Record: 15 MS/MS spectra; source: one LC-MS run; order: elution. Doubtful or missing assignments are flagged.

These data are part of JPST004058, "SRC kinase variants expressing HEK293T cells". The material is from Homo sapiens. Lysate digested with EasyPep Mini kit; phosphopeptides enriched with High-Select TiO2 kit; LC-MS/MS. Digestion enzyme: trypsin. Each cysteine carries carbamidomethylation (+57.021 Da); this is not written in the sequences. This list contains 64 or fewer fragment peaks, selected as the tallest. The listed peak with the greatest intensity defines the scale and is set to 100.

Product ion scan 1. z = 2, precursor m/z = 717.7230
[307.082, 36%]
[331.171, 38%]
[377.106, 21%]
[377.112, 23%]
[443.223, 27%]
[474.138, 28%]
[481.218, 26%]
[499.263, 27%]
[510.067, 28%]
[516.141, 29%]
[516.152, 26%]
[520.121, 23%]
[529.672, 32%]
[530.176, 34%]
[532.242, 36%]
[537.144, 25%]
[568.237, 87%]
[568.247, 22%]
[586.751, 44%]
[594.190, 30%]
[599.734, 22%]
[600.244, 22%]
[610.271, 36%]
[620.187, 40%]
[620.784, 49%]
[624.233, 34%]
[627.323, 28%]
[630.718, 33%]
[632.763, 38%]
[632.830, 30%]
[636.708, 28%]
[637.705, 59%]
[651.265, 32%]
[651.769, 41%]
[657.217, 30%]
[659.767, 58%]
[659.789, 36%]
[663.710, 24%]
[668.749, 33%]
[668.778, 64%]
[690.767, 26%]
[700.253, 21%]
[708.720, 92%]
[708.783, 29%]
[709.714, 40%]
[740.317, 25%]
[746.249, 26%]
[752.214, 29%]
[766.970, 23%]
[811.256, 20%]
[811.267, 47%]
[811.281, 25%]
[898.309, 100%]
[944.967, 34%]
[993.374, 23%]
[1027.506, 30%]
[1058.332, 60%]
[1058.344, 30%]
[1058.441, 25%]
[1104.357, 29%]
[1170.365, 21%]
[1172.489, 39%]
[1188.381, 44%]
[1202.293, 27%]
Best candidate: CSECSY(+79.97)SCSSK (near certain)
PTMs: phosphorylation on Y6
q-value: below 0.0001
Matched peaks: 568.24 = y5; 811.27 = y6; 898.31 = y7; 1058.33 = y8; 529.67 = y8^2; 594.19 = y9^2; 637.71 = y10^2; 377.11 = b3; 537.14 = b4; 708.72 = precursor-18^2; 530.18 = y8^2 M+1

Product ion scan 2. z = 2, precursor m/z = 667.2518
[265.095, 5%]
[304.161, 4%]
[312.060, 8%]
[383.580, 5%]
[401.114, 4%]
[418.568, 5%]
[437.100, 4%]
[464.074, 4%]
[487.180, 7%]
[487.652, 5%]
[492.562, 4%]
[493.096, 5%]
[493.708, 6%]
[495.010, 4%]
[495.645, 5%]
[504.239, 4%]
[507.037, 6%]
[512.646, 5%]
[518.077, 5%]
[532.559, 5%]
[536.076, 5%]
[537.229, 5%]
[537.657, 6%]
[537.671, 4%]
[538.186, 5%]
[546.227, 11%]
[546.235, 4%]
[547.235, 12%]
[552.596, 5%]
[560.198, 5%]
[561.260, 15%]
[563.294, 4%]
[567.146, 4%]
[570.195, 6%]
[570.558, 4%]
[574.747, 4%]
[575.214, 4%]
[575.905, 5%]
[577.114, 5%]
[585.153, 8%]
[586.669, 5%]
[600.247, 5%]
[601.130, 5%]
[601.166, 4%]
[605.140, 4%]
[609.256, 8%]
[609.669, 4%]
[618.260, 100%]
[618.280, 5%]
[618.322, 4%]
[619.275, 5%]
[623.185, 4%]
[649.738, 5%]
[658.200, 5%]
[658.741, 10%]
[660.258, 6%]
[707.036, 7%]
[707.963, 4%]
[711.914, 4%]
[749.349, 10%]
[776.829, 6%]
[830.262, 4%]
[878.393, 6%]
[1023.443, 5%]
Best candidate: SGS(+79.97)GSESTGAEER (likely); else SGSGS(+79.97)ESTGAEER (long shot)
Same sequence; the site is what is uncertain.
Matched peaks (best match): 304.16 = y2; 504.24 = y4; 561.26 = y5; 749.35 = y7; 878.39 = y8; 312.06 = b3; 585.15 = b6; 830.26 = b9; 546.24 = y11-98^2; 574.75 = y12-98^2; 487.18 = b6-98; 567.15 = b6-18; 618.26 = precursor-98^2; 658.74 = precursor-17^2

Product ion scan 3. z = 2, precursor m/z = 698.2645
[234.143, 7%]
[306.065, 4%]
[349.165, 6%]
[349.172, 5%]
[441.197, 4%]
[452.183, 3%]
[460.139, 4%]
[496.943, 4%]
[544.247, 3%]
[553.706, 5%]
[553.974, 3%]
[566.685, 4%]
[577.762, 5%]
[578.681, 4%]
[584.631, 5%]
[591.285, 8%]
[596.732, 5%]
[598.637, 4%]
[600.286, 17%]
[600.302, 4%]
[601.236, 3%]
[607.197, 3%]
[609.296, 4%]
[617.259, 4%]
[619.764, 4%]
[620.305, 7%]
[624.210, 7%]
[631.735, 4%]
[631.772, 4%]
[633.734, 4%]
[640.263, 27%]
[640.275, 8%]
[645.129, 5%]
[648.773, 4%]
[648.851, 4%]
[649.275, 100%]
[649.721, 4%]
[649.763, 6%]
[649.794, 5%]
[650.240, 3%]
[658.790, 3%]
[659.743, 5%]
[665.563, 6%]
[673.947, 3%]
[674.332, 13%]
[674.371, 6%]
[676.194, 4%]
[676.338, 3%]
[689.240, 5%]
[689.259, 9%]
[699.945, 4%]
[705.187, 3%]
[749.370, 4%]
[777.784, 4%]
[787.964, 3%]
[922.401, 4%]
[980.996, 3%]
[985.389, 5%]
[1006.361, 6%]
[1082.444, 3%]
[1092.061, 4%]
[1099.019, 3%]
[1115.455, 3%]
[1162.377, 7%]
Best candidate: S(+79.97)RSGSS(+79.97)PEVDSK (toss-up); else SRS(+79.97)GSS(+79.97)PEVDSK (long shot); else S(+79.97)RSGS(+79.97)SPEVDSK (long shot); else SRSGS(+79.97)S(+79.97)PEVDSK (long shot)
Same sequence; the site is what is uncertain.
Matched peaks (best match): 234.14 = y2; 349.17 = y3; 674.33 = y6; 985.39 = y9; 1162.38 = b10; 624.21 = b6-98; 649.28 = precursor-98^2; 689.26 = precursor-18^2; 441.20 = int PEVD

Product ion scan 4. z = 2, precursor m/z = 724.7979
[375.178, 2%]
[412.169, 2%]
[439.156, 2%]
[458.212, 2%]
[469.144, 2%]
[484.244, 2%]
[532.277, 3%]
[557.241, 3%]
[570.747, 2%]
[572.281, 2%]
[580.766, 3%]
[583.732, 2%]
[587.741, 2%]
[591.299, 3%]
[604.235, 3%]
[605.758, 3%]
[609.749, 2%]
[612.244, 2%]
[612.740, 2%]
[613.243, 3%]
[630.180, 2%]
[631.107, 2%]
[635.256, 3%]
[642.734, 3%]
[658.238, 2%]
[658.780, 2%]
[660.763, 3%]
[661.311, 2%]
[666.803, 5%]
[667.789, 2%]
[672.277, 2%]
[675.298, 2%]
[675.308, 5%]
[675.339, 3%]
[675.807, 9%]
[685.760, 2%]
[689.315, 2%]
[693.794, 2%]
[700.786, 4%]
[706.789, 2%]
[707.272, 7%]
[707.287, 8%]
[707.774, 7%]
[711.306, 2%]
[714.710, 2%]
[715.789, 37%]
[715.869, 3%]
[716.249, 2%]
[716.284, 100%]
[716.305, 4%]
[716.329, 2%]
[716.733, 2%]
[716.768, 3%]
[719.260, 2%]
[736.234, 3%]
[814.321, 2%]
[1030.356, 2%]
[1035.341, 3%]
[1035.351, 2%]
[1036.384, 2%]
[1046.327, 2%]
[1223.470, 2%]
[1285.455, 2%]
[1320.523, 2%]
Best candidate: QPGHTNY(+79.97)SSYSK (likely); else QPGHTNYS(+79.97)SYSK (long shot); else QPGHT(+79.97)NYSSYSK (long shot)
Same sequence; the site is what is uncertain.
Matched peaks (best match): 484.24 = y4; 583.73 = y9^2; 1223.47 = y10; 612.24 = y10^2; 1320.52 = y11; 660.76 = y11^2; 1035.35 = b9-17; 1285.46 = b11-17; 642.73 = b11-18^2; 675.81 = precursor-98^2; 715.79 = precursor-18^2; 716.28 = precursor-17^2; 612.74 = y10^2 M+1

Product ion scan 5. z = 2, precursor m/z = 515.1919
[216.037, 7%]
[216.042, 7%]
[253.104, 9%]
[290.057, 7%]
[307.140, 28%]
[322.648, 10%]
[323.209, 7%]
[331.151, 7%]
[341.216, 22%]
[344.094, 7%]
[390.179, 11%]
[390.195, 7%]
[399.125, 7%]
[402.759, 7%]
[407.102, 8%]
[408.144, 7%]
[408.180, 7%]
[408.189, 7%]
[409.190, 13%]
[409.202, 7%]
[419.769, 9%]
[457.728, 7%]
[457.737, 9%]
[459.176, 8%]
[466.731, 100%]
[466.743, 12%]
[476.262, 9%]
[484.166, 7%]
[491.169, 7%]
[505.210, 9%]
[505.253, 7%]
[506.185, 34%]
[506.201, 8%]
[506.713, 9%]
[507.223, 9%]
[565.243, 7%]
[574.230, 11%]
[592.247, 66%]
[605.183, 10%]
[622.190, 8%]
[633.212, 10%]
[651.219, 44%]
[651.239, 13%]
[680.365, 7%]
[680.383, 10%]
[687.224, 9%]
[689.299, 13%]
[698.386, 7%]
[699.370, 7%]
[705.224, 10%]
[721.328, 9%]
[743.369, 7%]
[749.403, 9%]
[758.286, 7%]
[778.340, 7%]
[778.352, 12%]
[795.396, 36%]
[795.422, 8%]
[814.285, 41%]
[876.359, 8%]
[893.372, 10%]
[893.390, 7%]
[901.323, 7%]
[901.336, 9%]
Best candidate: QSYY(+79.97)TCK (near certain)
PTMs: phosphorylation on Y4
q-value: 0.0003
Matched peaks: 307.14 = y2; 408.19 = y3; 651.22 = y4; 814.29 = y5; 901.32 = y6; 622.19 = b4; 390.18 = y3-18; 633.21 = y4-18; 399.13 = y5-17^2; 705.22 = b5-18; 506.19 = precursor-18^2; 216.04 = immonium Y(ph)

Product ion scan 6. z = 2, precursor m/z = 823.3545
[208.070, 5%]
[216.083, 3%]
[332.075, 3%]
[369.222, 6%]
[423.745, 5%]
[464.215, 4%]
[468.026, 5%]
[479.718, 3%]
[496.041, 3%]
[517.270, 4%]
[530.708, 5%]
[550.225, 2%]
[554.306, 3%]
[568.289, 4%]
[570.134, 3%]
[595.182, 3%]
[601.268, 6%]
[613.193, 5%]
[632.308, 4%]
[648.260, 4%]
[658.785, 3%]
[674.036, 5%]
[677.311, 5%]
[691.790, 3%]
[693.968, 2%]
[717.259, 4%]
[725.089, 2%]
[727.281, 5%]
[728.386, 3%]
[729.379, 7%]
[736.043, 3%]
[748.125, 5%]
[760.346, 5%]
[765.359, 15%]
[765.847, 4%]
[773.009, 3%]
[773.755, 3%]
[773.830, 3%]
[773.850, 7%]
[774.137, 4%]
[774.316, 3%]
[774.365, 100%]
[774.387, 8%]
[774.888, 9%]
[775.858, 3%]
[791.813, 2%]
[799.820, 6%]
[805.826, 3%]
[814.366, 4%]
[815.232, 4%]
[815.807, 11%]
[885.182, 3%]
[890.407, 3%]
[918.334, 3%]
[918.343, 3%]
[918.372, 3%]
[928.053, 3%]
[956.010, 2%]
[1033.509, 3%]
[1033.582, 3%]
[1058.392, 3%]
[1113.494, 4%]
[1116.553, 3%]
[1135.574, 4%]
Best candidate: S(+79.97)SQETPAHSSGQPPR (likely); else SS(+79.97)QETPAHSSGQPPR (long shot); else SSQET(+79.97)PAHSSGQPPR (long shot)
Same sequence; the site is what is uncertain.
Matched peaks (best match): 369.22 = y3; 554.31 = y5; 1033.51 = y10; 517.27 = y10^2; 632.31 = y12^2; 613.19 = b5; 918.33 = b8; 1116.55 = y11-18; 595.18 = b5-18; 727.28 = b14-18^2; 774.37 = precursor-98^2

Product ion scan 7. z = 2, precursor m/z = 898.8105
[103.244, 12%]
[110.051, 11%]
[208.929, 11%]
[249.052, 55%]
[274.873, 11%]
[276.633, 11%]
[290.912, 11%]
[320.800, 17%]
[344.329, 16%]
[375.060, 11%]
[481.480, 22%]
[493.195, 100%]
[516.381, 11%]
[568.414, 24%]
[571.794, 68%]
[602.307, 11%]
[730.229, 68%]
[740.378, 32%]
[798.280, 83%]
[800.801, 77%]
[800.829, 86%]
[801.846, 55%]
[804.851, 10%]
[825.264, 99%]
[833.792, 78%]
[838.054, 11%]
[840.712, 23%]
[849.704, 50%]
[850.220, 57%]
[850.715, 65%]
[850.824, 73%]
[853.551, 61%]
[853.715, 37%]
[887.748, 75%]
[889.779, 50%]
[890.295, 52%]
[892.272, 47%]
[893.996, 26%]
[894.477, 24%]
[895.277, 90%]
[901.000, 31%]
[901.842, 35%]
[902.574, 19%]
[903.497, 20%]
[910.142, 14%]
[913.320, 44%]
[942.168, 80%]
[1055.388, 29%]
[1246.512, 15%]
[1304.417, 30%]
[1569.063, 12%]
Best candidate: DS(+79.97)S(+79.97)QHTKSSGEMEVD (long shot); else DSS(+79.97)QHT(+79.97)KSSGEMEVD (long shot); else DSSQHTKS(+79.97)S(+79.97)GEMEVD (long shot); else DSSQHT(+79.97)KS(+79.97)SGEMEVD (long shot)
Same sequence; the site is what is uncertain.
Matched peaks (best match): 493.20 = y4; 1304.42 = b11; 890.30 = precursor-17^2

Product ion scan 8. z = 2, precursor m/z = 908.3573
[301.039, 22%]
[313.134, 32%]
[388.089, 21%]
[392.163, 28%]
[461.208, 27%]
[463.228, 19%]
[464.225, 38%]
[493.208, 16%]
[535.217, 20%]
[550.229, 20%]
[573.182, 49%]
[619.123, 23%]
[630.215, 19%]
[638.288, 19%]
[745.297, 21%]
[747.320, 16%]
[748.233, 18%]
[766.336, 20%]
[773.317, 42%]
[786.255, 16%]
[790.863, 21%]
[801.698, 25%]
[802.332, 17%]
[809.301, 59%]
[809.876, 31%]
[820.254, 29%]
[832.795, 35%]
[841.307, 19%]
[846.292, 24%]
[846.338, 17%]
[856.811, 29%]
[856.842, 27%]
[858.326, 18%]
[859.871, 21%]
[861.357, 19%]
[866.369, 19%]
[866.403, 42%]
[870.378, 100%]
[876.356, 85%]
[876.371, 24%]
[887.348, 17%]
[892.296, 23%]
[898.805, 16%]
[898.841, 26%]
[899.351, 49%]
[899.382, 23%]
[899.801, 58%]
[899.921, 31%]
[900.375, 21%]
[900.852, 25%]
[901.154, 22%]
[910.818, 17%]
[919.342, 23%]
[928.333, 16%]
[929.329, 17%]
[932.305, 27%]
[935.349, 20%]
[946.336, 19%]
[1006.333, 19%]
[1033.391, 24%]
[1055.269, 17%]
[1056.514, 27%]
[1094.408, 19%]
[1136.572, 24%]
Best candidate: TPMY(+79.97)GSQTPM(+15.99)YGSGSR (likely); else TPMYGS(+79.97)QTPM(+15.99)YGSGSR (long shot)
Same sequence; the site is what is uncertain.
Matched peaks (best match): 463.23 = y5; 773.32 = y7; 870.38 = y8; 809.30 = y14^2; 573.18 = b4; 946.34 = b8; 928.33 = b8-18; 929.33 = b8-17; 876.36 = precursor-64^2; 899.35 = precursor-18^2; 388.09 = int Y(+79.97)GS

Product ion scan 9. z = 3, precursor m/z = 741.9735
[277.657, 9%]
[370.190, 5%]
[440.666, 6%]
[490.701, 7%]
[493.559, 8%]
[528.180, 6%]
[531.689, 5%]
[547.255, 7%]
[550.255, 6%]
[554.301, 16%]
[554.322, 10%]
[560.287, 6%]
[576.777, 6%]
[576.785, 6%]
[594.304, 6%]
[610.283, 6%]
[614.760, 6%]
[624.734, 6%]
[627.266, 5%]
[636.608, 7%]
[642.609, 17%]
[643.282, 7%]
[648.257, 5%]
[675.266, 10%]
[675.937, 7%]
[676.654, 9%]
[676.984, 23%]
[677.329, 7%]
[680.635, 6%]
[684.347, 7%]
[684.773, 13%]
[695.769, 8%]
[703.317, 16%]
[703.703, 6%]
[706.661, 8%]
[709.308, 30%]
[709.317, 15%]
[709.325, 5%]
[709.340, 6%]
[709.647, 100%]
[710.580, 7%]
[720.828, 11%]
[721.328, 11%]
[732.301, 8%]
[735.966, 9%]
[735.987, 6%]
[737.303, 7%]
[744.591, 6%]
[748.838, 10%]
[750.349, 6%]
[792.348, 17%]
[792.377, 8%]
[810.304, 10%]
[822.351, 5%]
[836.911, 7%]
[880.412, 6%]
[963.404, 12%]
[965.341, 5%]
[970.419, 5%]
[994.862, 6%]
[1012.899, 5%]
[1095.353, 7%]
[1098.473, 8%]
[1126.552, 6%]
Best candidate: unassigned

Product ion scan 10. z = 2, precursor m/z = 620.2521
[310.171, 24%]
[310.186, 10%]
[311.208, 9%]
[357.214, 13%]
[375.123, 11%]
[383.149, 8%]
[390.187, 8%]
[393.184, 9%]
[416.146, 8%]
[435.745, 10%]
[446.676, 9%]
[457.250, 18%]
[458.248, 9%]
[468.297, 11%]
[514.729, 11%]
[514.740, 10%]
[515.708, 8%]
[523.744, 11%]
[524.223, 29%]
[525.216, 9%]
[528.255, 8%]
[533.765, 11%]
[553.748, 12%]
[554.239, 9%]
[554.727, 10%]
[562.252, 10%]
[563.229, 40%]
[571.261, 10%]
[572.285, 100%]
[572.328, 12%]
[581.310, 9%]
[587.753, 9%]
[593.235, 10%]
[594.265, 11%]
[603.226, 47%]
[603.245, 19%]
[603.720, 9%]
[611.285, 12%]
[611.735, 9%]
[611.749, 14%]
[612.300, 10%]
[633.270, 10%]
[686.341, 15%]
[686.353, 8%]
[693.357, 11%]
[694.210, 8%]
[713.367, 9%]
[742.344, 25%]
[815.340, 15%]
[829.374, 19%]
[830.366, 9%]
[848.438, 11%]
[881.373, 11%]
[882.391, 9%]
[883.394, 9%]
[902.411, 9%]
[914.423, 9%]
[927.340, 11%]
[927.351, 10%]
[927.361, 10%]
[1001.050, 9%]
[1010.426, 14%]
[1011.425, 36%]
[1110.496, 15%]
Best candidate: NPTSS(+79.97)SEFYK (toss-up); else NPTSSS(+79.97)EFYK (long shot); else NPTS(+79.97)SSEFYK (long shot)
Same sequence; the site is what is uncertain.
Matched peaks (best match): 310.17 = y2; 457.25 = y3; 927.35 = y7; 563.23 = y9^2; 742.34 = y6-98; 829.37 = y7-98; 383.15 = b4-17; 571.26 = precursor-98^2; 611.74 = precursor-17^2

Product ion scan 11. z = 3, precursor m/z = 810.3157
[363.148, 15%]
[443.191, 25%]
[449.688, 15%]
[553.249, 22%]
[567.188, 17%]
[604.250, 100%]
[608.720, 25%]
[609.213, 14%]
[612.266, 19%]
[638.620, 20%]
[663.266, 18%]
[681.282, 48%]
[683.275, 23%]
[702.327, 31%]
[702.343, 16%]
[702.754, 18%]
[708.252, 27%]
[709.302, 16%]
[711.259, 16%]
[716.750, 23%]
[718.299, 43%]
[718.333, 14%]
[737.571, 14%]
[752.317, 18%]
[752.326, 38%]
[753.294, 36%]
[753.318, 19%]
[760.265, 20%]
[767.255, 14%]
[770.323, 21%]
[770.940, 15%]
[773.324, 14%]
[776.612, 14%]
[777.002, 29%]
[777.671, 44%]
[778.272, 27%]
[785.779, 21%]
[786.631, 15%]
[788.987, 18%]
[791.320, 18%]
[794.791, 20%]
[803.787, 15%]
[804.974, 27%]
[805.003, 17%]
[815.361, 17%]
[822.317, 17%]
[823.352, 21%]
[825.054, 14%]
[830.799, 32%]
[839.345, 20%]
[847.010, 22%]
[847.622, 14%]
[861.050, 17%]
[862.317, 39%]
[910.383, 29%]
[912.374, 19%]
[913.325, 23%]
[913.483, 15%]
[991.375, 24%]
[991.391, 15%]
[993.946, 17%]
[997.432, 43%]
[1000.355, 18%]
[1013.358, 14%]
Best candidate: S(+79.97)RENSVCSDTSESSAAEFDDR (toss-up); else SRENS(+79.97)VCSDTSESSAAEFDDR (toss-up)
Same sequence; the site is what is uncertain.
Matched peaks (best match): 681.28 = y5; 752.32 = y6; 823.35 = y7; 910.38 = y8; 997.43 = y9; 567.19 = b4; 753.29 = b6; 913.33 = b7; 1000.36 = b8; 608.72 = b10^2; 716.75 = b12^2; 760.27 = b13^2; 803.79 = b14^2; 663.27 = y5-18; 815.36 = b7-98; 708.25 = b12-17^2; 794.79 = b14-18^2; 830.80 = b15-17^2

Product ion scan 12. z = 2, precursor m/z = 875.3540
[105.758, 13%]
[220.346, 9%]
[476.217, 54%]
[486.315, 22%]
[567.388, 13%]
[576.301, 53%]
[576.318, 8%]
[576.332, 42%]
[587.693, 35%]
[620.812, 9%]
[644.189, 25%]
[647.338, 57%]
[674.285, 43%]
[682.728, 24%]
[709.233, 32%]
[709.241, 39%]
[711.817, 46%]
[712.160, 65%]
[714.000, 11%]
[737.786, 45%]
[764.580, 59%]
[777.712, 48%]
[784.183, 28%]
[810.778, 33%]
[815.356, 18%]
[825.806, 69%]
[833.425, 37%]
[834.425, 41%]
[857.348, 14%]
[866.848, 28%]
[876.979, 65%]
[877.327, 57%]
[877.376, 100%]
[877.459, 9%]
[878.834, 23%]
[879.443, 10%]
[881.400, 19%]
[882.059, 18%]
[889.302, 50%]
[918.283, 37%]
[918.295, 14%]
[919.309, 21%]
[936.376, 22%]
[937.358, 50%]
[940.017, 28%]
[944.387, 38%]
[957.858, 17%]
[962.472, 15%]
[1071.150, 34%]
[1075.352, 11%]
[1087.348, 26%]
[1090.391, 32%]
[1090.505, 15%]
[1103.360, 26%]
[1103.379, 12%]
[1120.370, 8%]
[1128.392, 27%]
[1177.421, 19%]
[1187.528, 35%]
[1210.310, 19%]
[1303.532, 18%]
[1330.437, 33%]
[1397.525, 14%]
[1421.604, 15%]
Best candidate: VDDY(+79.97)SQEWAAQTEK (likely); else VDDYS(+79.97)QEWAAQTEK (long shot)
Same sequence; the site is what is uncertain.
Matched peaks (best match): 576.30 = y5; 647.34 = y6; 833.43 = y7; 962.47 = y8; 1090.51 = y9; 825.81 = y13^2; 1103.38 = b8; 866.85 = precursor-17^2

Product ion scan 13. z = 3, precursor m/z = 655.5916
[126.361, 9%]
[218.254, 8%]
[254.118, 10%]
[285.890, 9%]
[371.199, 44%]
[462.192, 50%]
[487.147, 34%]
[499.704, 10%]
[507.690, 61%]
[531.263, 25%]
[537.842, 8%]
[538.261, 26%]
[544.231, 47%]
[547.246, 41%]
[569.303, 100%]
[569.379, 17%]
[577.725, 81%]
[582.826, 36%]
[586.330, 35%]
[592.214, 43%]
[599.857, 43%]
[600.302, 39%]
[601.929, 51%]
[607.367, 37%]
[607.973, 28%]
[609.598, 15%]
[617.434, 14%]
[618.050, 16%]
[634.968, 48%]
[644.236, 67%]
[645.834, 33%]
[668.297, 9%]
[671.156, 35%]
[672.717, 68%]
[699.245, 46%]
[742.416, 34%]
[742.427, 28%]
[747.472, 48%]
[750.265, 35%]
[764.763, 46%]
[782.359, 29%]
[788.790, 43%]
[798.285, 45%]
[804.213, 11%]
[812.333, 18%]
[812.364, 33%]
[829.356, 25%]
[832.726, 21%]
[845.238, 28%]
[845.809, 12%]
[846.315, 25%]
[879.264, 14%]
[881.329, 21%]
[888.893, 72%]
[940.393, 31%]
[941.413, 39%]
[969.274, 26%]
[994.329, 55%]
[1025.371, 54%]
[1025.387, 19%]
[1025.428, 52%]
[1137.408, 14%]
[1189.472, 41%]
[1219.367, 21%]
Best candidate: DRVPTY(+79.97)QY(+79.97)NMNFEK (very likely)
PTMs: phosphorylation on Y6 and phosphorylation on Y8
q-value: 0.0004
Matched peaks: 668.30 = y5; 782.36 = y6; 1025.39 = y7; 371.20 = b3; 569.30 = b5; 812.33 = b6; 940.39 = b7; 592.21 = b8^2; 788.79 = y11-18^2; 462.19 = b7-17^2

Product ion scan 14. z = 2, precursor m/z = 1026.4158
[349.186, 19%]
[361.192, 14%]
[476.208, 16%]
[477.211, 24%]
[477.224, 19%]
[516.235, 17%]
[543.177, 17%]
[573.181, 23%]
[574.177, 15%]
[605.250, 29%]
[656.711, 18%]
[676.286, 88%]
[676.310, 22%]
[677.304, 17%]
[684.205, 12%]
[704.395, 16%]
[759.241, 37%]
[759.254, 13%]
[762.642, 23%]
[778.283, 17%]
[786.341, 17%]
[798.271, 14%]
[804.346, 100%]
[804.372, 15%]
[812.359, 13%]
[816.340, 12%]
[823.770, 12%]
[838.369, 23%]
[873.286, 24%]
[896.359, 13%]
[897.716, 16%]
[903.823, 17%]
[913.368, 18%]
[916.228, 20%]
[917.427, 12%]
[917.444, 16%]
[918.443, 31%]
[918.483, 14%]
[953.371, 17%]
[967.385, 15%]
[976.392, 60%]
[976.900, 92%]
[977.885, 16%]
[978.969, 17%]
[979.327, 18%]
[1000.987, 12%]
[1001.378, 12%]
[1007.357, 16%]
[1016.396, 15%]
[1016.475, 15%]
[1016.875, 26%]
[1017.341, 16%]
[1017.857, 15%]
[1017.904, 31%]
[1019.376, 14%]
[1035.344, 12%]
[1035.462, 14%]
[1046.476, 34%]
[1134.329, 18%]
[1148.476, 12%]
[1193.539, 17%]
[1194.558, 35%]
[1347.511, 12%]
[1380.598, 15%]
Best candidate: NDREY(+79.97)DSGDTDEIIAMK (very likely)
PTMs: phosphorylation on Y5
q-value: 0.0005
Matched peaks: 873.29 = b6; 1017.34 = b8; 953.37 = b16^2; 1017.90 = precursor-17^2

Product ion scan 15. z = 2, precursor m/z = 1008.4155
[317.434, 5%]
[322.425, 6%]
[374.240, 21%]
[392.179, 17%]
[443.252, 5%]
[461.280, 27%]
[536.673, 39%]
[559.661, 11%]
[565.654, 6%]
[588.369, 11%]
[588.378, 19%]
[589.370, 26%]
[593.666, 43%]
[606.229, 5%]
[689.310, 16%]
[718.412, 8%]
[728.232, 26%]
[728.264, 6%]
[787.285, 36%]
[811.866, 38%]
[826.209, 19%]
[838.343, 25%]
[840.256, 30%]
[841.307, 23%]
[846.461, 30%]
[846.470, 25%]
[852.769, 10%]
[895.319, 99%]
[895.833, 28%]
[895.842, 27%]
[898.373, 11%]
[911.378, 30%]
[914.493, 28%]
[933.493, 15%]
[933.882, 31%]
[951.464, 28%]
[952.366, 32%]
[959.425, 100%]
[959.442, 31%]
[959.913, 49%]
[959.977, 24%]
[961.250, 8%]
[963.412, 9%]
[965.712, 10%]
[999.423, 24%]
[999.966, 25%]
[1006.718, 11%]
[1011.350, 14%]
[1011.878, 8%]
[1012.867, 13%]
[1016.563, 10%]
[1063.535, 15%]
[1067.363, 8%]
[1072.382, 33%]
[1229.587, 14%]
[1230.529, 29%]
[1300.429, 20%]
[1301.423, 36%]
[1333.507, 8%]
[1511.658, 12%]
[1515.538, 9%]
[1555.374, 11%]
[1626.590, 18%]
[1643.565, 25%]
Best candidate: IIYDS(+79.97)DS(+79.97)ESEETLQVK (likely); else IIYDS(+79.97)DSES(+79.97)EETLQVK (long shot)
Same sequence; the site is what is uncertain.
Matched peaks (best match): 374.24 = y3; 588.37 = y5; 846.46 = y7; 933.49 = y8; 1626.59 = y13; 895.32 = y14^2; 787.29 = b6; 689.31 = b6-98; 1072.38 = b9-98; 959.43 = precursor-98^2; 999.42 = precursor-18^2; 392.18 = int IYD